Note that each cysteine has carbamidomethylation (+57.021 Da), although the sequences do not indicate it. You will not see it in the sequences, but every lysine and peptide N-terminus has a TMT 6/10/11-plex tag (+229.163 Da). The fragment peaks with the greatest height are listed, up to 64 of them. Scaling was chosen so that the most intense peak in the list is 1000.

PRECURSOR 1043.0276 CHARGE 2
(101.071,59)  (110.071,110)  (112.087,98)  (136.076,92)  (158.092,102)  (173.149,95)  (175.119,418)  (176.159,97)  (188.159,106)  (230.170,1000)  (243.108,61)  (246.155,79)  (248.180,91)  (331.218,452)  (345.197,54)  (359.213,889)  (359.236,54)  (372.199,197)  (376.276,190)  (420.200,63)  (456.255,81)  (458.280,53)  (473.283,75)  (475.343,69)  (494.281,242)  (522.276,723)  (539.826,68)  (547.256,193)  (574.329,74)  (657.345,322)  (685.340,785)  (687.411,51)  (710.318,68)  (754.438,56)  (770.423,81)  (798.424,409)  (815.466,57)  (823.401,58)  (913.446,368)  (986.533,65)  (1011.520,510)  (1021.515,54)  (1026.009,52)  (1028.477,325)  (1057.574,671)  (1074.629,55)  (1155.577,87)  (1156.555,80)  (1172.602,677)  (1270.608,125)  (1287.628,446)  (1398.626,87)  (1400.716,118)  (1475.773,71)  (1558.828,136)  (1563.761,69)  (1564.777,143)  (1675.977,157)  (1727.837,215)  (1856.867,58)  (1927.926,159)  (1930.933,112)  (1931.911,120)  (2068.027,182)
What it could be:
- EYYIN[Deamidated]DAGNQITNLAR (0.99)
Chemical formula: C88[13C]4H142N23[15N]O31 | Calculated monoisotopic mass: 2084.0377 Da | Mass error: +1.4 ppm | Matched intensity: 72% | Taxon: Staphylococcus aureus | Neutral mass: 2084.041 Da | Residues whose order the peaks leave open: G8-N9
Labelled peaks:
- imm(Q), 101.071
- imm(R-NH3), 112.087
- imm(Y), 136.076
- y1-NH3, 158.092
- y1, 175.119
- cleaved tag, 230.170
- int NQ, 243.108
- y2, 246.155
- a1, 331.218
- b1, 359.213
- y3, 359.236
- y4-NH3, 456.255
- y4, 473.283
- a2, 494.281
- b2, 522.276
- y5, 574.329
- a3, 657.345
- b3, 685.340
- y6, 687.411
- a4, 770.423
- b4, 798.424
- y7, 815.466
- b5, 913.446
- y9, 986.533
- b6, 1028.477
- y10, 1057.574
- y11-NH3, 1155.577
- y11, 1172.602
- y12-NH3, 1270.608
- y12, 1287.628
- b10, 1398.626
- y13, 1400.716
- y14, 1563.761

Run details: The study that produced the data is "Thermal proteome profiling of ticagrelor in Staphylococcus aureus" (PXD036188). The origin of the sample is Staphylococcus aureus. Sample details: tmt mix: ticagrelor doses and temperatures (2D thermal proteome profiling). The proteins underwent trypsin digestion. These spectra were measured on Q Exactive.